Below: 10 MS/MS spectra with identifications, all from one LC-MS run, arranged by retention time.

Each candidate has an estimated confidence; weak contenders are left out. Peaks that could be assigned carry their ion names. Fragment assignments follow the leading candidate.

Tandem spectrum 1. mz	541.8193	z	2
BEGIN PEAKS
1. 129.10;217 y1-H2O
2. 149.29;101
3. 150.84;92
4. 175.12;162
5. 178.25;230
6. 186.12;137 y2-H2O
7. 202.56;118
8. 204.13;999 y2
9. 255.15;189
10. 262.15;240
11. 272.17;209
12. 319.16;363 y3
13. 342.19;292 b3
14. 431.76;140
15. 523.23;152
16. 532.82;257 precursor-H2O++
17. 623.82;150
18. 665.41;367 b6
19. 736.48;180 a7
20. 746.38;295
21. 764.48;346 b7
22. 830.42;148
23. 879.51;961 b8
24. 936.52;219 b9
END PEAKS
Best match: ANRPILVDGK (confidence 0.99)
Chemical formula: C47H83N15O14
Mass error: -0.3 ppm
Source protein: Glucose-6-phosphate isomerase (gpi-1, Q7K707)
Protein positions: 141-150
Neutral mass: 1081.624 Da
Order not fixed by the main ion series: A1-R3, P4-L6

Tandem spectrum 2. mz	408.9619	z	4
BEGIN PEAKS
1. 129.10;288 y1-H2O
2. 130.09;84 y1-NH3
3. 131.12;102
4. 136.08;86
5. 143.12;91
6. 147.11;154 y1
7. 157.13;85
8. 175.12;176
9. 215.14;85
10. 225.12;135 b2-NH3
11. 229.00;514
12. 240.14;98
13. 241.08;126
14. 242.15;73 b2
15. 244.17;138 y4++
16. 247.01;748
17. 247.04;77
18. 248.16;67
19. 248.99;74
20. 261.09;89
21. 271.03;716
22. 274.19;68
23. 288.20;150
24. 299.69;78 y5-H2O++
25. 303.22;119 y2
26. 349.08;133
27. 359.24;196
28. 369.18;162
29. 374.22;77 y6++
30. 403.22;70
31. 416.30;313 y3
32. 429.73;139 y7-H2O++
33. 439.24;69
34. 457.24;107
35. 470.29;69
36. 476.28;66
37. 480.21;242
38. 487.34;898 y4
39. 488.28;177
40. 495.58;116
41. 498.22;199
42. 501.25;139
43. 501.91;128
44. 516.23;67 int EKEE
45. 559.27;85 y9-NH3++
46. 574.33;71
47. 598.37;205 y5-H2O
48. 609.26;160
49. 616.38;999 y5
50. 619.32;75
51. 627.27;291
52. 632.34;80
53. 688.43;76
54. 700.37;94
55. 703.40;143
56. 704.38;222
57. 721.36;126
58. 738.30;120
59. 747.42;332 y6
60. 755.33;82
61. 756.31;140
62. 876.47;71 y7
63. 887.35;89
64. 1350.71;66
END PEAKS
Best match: LQEKEEEMEALRK (confidence 0.99)
Chemical formula: C68H117N19O25S
Mass error: -0.2 ppm
Source protein: Paramyosin (unc-15, P10567)
Protein positions: 503-515
Neutral mass: 1631.818 Da
Order not fixed by the main ion series: L1-Q2, E3-E6

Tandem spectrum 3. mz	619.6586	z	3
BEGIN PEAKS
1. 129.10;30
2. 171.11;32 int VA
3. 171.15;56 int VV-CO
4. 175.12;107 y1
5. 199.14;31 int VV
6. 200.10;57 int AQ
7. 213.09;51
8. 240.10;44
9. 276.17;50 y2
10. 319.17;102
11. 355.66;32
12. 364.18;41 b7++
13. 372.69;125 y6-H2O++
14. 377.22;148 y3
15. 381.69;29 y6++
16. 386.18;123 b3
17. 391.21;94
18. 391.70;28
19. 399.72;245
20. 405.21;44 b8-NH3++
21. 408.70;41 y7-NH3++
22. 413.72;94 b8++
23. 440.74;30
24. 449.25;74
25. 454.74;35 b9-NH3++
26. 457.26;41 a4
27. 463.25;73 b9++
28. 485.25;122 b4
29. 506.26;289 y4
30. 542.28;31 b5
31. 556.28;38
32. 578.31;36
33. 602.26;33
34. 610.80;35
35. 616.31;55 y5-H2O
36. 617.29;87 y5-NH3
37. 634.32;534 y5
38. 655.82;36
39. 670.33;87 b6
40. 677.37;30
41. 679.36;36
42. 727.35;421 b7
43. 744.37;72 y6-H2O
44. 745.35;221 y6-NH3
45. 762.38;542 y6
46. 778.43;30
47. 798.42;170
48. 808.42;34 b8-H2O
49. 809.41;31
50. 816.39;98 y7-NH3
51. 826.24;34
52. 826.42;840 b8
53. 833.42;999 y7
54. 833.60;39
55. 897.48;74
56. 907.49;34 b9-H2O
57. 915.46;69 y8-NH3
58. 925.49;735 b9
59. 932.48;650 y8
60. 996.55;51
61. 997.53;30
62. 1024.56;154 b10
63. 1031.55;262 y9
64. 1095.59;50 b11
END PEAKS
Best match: FTHVGQGVVVAQQETTR (confidence 0.99)
Chemical formula: C80H129N25O26
Mass error: -0.0 ppm
Source protein: Intermediate filament protein ifb-2 (ifb-2, Q19286)
Protein positions: 388-404
Neutral mass: 1855.954 Da
Order not fixed by the main ion series: F1-H3

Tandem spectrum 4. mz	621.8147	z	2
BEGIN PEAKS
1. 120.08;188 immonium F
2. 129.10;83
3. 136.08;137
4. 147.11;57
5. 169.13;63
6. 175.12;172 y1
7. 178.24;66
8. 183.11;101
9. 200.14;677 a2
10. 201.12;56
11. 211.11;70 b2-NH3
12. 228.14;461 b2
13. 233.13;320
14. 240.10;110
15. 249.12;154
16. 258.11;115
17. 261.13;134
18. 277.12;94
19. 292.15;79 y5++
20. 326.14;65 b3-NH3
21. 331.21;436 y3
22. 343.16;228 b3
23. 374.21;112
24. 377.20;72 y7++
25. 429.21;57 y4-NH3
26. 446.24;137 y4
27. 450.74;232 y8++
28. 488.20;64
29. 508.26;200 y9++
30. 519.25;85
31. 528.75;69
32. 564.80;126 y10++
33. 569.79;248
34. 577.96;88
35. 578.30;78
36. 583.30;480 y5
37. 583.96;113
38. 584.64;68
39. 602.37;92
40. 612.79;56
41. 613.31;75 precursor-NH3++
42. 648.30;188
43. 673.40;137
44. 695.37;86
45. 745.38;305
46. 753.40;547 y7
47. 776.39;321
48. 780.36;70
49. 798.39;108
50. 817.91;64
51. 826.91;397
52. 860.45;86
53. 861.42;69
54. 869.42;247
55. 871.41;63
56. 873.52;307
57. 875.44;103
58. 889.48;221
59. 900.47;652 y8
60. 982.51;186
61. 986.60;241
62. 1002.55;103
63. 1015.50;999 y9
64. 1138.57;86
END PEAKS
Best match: NLDFGLHDGVR (confidence 0.99)
Chemical formula: C54H83N17O17
Mass error: -0.4 ppm
Source protein: Importin N-terminal domain-containing protein (imb-3, Q9N5V3)
Protein positions: 700-710
Neutral mass: 1241.615 Da
Order not fixed by the main ion series: G5-L6, G9-V10

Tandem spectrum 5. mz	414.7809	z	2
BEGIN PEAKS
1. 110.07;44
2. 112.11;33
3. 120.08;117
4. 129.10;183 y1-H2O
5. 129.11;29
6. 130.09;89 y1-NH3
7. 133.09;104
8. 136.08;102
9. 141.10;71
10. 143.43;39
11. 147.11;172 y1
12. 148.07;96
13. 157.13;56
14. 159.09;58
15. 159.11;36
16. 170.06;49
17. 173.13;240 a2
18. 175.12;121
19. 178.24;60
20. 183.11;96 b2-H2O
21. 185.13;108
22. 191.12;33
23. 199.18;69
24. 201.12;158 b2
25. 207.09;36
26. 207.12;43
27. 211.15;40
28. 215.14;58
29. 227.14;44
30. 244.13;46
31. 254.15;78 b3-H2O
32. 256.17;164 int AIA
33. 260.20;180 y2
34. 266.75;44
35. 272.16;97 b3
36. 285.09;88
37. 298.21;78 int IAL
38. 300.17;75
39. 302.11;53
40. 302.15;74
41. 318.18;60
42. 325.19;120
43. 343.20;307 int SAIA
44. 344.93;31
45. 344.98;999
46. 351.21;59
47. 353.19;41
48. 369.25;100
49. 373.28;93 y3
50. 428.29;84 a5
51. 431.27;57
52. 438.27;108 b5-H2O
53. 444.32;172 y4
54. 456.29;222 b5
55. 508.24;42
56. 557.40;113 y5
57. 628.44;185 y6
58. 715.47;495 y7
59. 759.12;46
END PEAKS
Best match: ISAIALLK (confidence 0.99)
Chemical formula: C39H73N9O10
Mass error: -1.0 ppm
Source protein: COP9 signalosome complex subunit 5 (csn-5, P91001)
Protein positions: 58-65
Neutral mass: 827.547 Da
Order not fixed by the main ion series: none

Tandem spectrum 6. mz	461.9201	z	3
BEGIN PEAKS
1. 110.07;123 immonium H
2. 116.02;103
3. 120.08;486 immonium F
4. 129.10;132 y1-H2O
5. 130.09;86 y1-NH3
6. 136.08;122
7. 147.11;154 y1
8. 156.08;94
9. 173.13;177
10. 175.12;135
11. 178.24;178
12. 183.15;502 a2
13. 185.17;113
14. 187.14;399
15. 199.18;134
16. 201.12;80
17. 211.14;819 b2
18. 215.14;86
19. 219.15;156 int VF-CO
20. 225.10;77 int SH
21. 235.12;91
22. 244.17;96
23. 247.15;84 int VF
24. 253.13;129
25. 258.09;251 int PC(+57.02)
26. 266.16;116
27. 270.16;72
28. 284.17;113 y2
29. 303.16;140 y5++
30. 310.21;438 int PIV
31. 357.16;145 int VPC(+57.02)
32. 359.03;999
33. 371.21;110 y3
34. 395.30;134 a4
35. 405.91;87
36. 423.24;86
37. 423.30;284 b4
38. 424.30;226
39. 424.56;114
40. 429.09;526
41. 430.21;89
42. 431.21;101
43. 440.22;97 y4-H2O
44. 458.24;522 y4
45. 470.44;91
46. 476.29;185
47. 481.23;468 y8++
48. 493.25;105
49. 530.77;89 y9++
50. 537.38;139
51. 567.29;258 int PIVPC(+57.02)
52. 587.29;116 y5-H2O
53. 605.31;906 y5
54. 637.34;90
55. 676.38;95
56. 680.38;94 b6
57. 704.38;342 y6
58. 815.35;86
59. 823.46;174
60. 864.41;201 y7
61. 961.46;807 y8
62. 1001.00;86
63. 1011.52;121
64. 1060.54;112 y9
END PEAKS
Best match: IPIVPC(+57.02)VFSSHK (confidence 0.99)
Chemical formula: C64H102N16O16S
Mass error: +0.3 ppm
Source protein: Putative 1-acyl-sn-glycerol-3-phosphate acyltransferase acl-1 (acl-1, Q93841)
Protein positions: 193-204
Neutral mass: 1382.738 Da
Order not fixed by the main ion series: I1-P2

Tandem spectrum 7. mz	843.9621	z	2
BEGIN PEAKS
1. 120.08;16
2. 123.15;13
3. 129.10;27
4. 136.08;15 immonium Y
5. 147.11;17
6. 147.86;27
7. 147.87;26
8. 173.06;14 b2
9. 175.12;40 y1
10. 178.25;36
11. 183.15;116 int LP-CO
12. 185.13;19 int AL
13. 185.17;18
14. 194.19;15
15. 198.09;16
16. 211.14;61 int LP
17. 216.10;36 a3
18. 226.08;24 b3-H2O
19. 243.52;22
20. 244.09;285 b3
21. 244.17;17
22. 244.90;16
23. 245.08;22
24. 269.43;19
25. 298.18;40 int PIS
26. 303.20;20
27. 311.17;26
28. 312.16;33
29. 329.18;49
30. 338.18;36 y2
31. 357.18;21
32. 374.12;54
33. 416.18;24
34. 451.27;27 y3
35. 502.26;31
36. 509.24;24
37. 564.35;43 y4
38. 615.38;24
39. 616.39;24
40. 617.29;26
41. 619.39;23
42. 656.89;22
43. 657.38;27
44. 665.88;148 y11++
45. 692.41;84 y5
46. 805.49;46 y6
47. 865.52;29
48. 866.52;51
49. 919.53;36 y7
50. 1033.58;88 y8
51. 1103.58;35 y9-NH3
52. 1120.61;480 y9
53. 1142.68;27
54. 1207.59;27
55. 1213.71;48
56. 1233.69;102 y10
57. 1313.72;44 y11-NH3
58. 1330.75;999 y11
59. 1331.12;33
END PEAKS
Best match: GDALPISNNIQLLYR (confidence 0.99)
Chemical formula: C75H123N21O23
Mass error: -0.3 ppm
Source protein: Fibronectin type-III domain-containing protein (let-805, Q9UB28)
Protein positions: 233-247
Neutral mass: 1685.910 Da
Order not fixed by the main ion series: G1-D2

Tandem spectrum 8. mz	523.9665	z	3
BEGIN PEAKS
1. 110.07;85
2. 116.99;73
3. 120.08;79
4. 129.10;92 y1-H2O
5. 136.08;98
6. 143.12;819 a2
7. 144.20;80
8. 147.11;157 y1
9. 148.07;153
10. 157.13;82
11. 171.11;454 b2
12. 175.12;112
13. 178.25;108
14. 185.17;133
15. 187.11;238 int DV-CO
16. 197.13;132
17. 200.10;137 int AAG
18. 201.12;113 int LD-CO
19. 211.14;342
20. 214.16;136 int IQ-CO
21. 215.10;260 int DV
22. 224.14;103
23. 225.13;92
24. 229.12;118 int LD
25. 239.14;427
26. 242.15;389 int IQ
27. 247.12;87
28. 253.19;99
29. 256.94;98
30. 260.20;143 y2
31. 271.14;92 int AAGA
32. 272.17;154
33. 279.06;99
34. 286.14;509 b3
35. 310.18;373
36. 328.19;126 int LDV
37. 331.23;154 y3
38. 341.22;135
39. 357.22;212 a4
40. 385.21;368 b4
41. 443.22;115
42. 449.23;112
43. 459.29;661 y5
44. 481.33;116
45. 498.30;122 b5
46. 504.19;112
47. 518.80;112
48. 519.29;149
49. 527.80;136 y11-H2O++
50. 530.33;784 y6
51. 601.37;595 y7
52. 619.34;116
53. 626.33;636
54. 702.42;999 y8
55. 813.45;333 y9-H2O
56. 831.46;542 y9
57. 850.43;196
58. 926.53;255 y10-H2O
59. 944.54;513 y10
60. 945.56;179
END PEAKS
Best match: GLDVIQLETAAGAAIK (confidence 0.99)
Chemical formula: C69H120N18O23
Mass error: +0.2 ppm
Source protein: UTP--glucose-1-phosphate uridylyltransferase (rml-1, Q9XUS5)
Protein positions: 376-391
Neutral mass: 1568.878 Da
Order not fixed by the main ion series: G1-L2, G12-A13

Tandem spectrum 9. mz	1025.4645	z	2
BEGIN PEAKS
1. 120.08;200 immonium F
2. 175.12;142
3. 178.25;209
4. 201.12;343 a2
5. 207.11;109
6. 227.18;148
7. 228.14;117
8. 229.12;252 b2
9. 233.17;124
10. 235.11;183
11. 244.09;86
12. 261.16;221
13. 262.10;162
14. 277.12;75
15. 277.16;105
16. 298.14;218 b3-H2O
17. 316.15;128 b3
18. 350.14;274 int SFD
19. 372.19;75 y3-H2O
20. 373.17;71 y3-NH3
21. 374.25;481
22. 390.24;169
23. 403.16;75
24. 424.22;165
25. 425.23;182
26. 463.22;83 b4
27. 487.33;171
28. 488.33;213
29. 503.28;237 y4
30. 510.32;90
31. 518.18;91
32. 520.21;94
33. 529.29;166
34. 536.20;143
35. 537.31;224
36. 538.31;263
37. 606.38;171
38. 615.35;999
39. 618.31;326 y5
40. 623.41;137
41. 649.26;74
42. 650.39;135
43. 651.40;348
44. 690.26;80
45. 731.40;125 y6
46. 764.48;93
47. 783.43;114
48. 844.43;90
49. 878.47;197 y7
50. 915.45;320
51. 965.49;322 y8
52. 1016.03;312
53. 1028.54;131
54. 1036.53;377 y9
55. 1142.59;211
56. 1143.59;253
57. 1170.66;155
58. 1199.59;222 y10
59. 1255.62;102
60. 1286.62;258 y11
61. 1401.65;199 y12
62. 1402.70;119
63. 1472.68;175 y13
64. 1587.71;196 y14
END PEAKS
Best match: DISFDADSYASFIDLQDK (confidence 0.99)
Chemical formula: C91H132N20O34
Mass error: -3.4 ppm
Source protein: Phenylalanine--tRNA ligase beta subunit (fars-3, Q19713)
Protein positions: 129-146
Neutral mass: 2048.914 Da
Order not fixed by the main ion series: D1-I2, L15-K18

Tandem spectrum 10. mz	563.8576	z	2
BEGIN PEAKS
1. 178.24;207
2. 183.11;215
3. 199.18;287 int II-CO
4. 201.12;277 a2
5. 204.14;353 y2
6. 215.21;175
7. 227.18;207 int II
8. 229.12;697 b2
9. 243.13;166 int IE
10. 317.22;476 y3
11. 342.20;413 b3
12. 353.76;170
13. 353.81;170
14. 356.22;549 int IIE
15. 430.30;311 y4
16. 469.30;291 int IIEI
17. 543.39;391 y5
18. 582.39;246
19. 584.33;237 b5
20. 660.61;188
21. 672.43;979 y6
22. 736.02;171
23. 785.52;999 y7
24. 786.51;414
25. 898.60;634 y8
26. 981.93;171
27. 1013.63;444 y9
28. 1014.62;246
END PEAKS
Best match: LDIIEIILGK (confidence 0.99)
Chemical formula: C53H95N11O15
Mass error: -0.2 ppm
Source protein: DNA-directed RNA polymerase I subunit RPA2 homolog (rpoa-2, Q27493)
Protein positions: 97-106
Neutral mass: 1125.701 Da
Order not fixed by the main ion series: G9-K10

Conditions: Derived from Caenorhabditis elegans. The sample: material: whole body; genotype: wild type; treatment: Escherichia coli OP50 (control); time: 12 h post L4 (young adult); medium: peptone-free medium plates. Protease: trypsin. Run on Orbitrap Fusion Lumos, fragmented with HCD.